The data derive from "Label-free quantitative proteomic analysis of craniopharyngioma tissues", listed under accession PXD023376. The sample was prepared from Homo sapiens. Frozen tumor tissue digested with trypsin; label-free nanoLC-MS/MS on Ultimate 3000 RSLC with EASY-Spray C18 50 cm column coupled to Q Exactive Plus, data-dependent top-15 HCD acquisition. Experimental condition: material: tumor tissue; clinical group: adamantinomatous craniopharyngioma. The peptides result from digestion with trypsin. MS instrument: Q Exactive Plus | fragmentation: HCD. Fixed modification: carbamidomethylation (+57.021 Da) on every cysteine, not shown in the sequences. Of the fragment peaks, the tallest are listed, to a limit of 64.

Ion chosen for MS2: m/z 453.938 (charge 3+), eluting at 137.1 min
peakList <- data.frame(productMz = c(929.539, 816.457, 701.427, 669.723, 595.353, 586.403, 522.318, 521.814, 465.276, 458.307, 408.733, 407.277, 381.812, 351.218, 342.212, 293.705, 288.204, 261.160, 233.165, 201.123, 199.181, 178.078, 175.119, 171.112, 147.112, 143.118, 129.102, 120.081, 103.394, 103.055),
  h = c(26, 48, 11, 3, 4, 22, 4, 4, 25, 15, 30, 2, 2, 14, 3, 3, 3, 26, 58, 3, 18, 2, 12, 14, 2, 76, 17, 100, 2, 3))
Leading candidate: GLFIIDDKGILR
Confidence: high
Mods: none
Chemical formula: C63H106N16O17
Monoisotopic mass: 1358.7922 Da
Explained intensity: 90%
Bond coverage: 9 of 11
Neutral mass: 1358.792 Da
Order not shown by the fragments: G1-L2, G9-I10
Ions assigned:
y1: 175.119
y2: 288.204
y4: 458.307
y5: 586.403
y5(2+): 293.705
y6: 701.427
y6(2+): 351.218
y7: 816.457
y7(2+): 408.733
y8: 929.539
y8(2+): 465.276
y9(2+): 521.814
y10(2+): 595.353
b2: 171.112
y6-18(2+): 342.212
a2: 143.118
internal-LF-28: 233.165
internal-LF: 261.160
imm(F): 120.081
y9(2+)+i: 522.318